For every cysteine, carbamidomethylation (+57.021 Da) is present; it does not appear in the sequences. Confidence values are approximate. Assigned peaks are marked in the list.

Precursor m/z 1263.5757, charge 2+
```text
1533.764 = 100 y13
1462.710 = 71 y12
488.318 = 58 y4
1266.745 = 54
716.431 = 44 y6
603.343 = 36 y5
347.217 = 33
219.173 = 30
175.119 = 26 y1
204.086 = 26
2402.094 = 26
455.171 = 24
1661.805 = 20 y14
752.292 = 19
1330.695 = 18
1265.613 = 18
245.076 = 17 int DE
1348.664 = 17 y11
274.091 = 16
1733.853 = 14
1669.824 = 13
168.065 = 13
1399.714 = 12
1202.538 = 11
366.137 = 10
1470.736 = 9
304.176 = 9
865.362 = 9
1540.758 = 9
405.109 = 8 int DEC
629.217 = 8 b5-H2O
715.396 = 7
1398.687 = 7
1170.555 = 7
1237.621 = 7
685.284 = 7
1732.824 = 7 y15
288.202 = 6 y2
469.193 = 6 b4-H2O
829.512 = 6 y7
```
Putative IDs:
#1 ELDECFAQANDQM[+15.9949]EILDSLIR: 99%
PTMs: oxidation on M13; Theoretical neutral mass: 2525.1414 Da; Matched intensity: 51%; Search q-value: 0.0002; Taxon: Homo sapiens; Stretches of unproven order: E1-F6, D11-E14, S18-L19

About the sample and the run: Sample source (organism): Homo sapiens. Recorded for this sample: material: kidney glomeruli (laser-microdissected, FFPE biopsy); clinical group: primary focal segmental glomerulosclerosis. The peptides come from proteins digested with trypsin. Spectrometer: Q Exactive.